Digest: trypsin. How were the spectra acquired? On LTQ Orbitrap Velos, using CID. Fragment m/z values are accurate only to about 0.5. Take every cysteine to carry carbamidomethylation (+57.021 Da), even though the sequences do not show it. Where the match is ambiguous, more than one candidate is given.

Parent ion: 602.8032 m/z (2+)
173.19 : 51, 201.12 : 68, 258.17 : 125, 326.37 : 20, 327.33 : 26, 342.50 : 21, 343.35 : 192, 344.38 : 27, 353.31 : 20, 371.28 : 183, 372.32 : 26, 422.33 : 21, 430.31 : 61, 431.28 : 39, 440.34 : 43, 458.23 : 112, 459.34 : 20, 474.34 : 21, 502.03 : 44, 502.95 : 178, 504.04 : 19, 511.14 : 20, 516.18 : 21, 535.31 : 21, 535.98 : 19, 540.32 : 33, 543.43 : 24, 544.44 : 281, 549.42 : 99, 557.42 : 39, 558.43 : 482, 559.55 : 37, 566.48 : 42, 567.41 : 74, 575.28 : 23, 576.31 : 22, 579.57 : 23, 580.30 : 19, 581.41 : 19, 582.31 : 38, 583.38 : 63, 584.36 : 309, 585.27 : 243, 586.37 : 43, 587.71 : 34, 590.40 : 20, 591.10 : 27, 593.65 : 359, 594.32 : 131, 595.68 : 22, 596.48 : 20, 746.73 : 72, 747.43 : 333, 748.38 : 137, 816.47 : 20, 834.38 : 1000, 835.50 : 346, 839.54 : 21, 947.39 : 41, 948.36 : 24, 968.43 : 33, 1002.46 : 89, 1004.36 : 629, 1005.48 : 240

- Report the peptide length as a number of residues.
  It has 11 residues.

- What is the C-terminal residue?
  Alanine [A].

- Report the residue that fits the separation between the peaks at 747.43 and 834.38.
  A residue mass of 87.03, that of serine (S), matches the observed gap of 86.95.

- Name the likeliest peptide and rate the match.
  SLGISPFHEFA - 99%

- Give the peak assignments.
  173.19 -> a2 | 201.12 -> b2 | 258.17 -> b3 | 343.35 -> a4 | 353.31 -> b4-H2O | 371.28 -> b4 | 372.32 -> b4 13C | 440.34 -> b5-H2O | 458.23 -> b5 | 459.34 -> b5 13C | 474.34 -> y8²⁺ | 502.95 -> y9²⁺ | 549.42 -> b10-H2O²⁺ | 558.43 -> b10²⁺ | 593.65 -> prec-H2O²⁺ | 747.43 -> y6 | 748.38 -> y6 13C | 834.38 -> y7 | 835.50 -> y7 13C | 839.54 -> b8 | 947.39 -> y8 | 948.36 -> y8 13C | 968.43 -> b9 | 1004.36 -> y9 | 1005.48 -> y9 13C